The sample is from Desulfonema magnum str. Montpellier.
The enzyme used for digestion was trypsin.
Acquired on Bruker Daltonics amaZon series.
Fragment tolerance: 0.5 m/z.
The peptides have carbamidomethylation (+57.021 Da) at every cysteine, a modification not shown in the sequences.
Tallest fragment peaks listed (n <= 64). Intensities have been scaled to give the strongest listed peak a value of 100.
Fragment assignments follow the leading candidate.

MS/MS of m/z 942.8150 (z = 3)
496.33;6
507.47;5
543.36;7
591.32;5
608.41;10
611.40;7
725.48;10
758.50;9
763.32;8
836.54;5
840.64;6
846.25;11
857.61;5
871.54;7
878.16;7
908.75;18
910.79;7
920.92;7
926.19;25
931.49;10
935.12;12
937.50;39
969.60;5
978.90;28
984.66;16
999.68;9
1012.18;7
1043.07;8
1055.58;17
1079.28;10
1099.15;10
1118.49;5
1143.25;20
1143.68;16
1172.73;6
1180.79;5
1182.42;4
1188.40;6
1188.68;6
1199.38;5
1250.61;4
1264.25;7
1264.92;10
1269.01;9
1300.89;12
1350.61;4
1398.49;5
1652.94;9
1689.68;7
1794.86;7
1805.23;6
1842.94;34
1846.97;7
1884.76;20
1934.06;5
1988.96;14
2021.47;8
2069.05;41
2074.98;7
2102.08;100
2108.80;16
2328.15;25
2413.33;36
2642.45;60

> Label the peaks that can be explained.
[(725.48, "y7"), (1180.79, "y11"), (763.32, "y14 2+ +ESE"), (1842.94, "y17 +STE"), (978.90, "y18 2+ +L"), (2069.05, "y19 +L"), (1099.15, "y20 2+ +Q"), (2413.33, "y22 +ES"), (543.36, "b5"), (758.50, "b7 +SQ"), (871.54, "b8 +L"), (984.66, "b9 +L"), (1172.73, "b11 +ST"), (1988.96, "b18"), (2102.08, "b19 +L"), (1269.01, "b23 2+"), (611.40, "y6-NH3"), (969.60, "y18-H2O 2+")]

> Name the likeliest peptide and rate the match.
GKDIESQLLSTEESEGRELPKPIATV (0.99)

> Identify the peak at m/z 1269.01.
At m/z 1269.01 the ion is b23 2+, which denotes the first 23 residues (GKDIESQLLSTEESEGRELPKPI), charge 2+.

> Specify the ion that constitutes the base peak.
m/z 2102.08 corresponds to b19, i.e. the first 19 residues (GKDIESQLLSTEESEGREL), charge 1+.

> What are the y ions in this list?
y7, y11, y14, y17, y18, y19, y20 and y22.